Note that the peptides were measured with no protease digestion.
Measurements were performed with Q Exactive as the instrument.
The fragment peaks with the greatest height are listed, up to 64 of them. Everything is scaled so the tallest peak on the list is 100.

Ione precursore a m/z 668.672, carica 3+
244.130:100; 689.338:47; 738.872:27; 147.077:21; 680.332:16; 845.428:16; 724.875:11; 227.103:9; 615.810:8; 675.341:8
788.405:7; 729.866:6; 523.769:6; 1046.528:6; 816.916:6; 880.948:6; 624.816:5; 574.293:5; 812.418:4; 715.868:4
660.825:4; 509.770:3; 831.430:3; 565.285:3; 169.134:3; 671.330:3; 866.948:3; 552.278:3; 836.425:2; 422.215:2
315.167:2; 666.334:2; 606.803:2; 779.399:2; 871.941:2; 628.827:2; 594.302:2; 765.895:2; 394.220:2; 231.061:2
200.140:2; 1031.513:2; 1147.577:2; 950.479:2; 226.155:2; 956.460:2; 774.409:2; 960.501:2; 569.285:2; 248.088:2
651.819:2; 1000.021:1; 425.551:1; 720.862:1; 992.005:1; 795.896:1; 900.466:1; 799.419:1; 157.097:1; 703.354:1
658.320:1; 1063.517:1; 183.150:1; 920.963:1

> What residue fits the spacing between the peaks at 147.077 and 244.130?
Taking the difference yields 97.053, in agreement with proline (P), residue mass 97.053.

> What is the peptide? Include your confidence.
{"VGAGHFRSPHTTEVVGGAPQ": "99%"}

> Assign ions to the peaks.
y1 147.077, y2 244.130, y3 315.167, b2 157.097, b5 422.215, b6 569.285, b8 812.418, b10 1046.528, b10++ 523.769, b11 1147.577, b11++ 574.293, b12++ 624.816, b13++ 689.338, b14++ 738.872, b15++ 788.405, b16++ 816.916, b17++ 845.428, b18++ 880.948, y2-NH3 227.103, b11-H2O++ 565.285, b12-H2O++ 615.810, b13-H2O++ 680.332, b14-H2O++ 729.866, b15-H2O++ 779.399, b17-H2O++ 836.425, b18-H2O++ 871.941, b19-NH3++ 920.963, a3 200.140, a5 394.220

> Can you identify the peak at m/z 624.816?
You are looking at b12++ at m/z 624.816, which corresponds to the first 12 residues (VGAGHFRSPHTT), charge 2+.

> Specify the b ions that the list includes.
b2, b5, b6, b8, b10, b11, b12, b13, b14, b15, b16, b17 and b18.